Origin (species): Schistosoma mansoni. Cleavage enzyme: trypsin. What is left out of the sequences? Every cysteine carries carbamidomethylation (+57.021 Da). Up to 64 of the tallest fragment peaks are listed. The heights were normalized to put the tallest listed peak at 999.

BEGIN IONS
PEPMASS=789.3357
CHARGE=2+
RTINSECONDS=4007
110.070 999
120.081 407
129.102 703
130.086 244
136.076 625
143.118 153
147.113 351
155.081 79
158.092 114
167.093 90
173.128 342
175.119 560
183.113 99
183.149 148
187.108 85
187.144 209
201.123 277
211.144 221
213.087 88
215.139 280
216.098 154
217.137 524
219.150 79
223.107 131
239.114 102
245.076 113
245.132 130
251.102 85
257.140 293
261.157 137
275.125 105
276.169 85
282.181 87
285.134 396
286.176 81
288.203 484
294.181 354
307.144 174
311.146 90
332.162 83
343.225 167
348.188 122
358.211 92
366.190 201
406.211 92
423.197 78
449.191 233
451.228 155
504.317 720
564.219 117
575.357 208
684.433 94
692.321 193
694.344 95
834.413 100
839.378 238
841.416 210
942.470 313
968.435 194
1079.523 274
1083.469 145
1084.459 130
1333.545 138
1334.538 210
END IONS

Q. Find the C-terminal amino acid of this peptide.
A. R = arginine.

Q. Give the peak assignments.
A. 175.119 -> y1 +R, 449.191 -> y3 +NC, 564.219 -> y4 +D, 692.321 -> y5 +K, 839.378 -> y6 +F, 968.435 -> y7 +E, 1083.469 -> y8 +D, 1333.545 -> y10 +SY, 245.132 -> b2 +MI, 332.162 -> b3 +S, 158.092 -> y1-NH3, 217.137 -> a2, 120.081 -> F immonium, 136.076 -> Y immonium, 1334.538 -> y10 iso1

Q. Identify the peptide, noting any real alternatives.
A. MISYDEFKDNCR
Assignment confidence: 99%

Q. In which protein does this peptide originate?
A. Putative cytochrome C oxidase polypeptide vib (C4Q820), residues 1 to 12.

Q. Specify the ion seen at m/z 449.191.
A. m/z 449.191 is y3: the last 3 residues (NCR), charge 1+.

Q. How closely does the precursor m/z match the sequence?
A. Compared with the calculated m/z (789.3398), the error amounts to -5.2 ppm.